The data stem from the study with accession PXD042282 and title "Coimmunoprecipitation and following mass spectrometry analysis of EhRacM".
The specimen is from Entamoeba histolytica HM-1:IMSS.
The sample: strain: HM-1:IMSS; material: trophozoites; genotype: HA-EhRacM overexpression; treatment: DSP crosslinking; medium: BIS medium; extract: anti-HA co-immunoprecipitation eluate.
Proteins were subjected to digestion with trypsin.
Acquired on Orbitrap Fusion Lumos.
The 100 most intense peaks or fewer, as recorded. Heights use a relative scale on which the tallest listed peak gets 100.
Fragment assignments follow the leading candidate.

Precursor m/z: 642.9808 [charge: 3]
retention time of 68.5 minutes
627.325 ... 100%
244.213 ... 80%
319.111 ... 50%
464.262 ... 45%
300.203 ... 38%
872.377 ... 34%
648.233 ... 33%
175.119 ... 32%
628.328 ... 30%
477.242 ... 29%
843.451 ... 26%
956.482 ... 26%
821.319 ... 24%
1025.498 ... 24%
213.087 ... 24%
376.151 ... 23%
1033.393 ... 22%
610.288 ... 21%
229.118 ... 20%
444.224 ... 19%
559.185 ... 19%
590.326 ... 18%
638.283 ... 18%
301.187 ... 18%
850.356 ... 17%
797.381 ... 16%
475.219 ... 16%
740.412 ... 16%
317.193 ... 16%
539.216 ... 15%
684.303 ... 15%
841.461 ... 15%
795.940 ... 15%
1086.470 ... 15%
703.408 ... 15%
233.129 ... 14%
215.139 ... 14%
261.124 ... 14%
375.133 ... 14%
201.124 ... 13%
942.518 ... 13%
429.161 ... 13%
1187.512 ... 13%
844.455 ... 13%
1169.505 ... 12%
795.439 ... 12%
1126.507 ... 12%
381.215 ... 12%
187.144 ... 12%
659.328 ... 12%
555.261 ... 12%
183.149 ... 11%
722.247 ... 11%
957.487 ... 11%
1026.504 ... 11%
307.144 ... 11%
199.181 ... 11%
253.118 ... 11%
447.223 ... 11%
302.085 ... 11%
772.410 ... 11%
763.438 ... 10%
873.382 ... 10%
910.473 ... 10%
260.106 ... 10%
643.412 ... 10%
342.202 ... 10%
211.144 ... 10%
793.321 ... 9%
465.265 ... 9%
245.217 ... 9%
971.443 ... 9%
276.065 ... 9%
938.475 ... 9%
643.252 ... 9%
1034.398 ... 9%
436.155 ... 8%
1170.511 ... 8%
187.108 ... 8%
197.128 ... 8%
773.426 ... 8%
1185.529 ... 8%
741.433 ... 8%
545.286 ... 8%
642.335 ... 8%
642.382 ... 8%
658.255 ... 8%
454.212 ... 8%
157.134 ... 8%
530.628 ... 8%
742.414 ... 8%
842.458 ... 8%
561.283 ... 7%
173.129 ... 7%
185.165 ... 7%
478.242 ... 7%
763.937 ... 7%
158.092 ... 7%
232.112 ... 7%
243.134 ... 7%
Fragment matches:
| m/z | ion |
|---|---|
| 175.119 | y1 +R |
| 317.193 | y3 +AA |
| 464.262 | y4 +F |
| 627.325 | y5 +Y |
| 740.412 | y6 +L |
| 841.461 | y7 +T |
| 956.482 | y8 +D |
| 158.092 | b2++ +KW |
| 444.224 | b3 +E |
| 872.377 | b7 |
| 971.443 | b8 +V |
| 1086.470 | b9 +D |
| 1187.512 | b10 +T |
| 938.475 | y8-H2O |
| 1169.505 | b10-H2O |
| 429.161 | internal PTDD |
| 465.265 | y4 iso1 |
| 628.328 | y5 iso1 |
| 842.458 | y7 iso1 |
| 873.382 | b7 iso1 |
| 957.487 | y8 iso1 |
| 1170.511 | b10-H2O iso1 |
Possible sequences:
* KWEPTDDVDTLYFAAR [99%]
Modified residues: none
Molecular formula: C88H127N21O28
Monoisotopic mass: 1925.9159 Da
Precursor mass error: +2.4 ppm
Intensity explained: 29%
Bond coverage: 10 of 15
Precursor neutral mass: 1925.921 Da
Stretches of unproven order: K1-W2, P4-D7
Apparently also in the isolation window: VC(+57.02)DLLETFC(+57.02)K/2 at m/z 642.80, with b2 260.106, y2 307.144, b3 375.133, y3 454.212, y4 555.261, y5 684.303, y6 797.381, y7 910.473, y8 1025.498, y9 1185.529